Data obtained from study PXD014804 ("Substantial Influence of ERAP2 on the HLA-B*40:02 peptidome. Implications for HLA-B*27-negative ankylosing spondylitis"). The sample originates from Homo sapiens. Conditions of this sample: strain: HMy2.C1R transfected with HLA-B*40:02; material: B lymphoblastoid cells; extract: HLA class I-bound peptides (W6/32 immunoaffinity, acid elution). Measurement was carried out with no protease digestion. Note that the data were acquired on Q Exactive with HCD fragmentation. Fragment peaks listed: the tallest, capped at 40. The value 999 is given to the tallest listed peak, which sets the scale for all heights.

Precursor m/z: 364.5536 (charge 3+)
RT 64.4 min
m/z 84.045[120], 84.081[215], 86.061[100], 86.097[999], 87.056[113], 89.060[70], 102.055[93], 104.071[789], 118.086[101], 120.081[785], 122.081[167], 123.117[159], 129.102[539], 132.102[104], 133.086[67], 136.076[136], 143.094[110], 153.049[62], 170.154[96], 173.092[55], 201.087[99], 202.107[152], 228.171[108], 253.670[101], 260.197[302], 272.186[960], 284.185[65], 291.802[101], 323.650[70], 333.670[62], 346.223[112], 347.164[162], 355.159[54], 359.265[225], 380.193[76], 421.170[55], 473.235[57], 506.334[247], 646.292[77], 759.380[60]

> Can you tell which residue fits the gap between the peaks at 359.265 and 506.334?
The gap is 147.069, which matches phenylalanine (F), residue mass 147.068.

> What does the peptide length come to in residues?
9 residues long.

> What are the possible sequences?
NEKTLFVKL (99%)

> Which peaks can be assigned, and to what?
* 86.097 = Imm-L/I
* 120.081 = Imm-F
* 260.197 = y2
* 506.334 = y4
* 359.265 = y3
* 84.081 = Imm-K-NH3
* 84.045 = Imm-E-H2O
* 87.056 = a1
* 132.102 = y1
* 253.670 = y4++
* 102.055 = Imm-E
* 473.235 = b4
* 355.159 = b3-NH3

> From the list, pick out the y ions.
y1, y2, y3 and y4.

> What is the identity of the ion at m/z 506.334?
The peak at m/z 506.334 is the ion y4, which here means the last 4 residues (FVKL), charge 1+.

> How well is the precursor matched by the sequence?
The theoretical value, m/z 364.5535, yields a relative error of +0.3 ppm.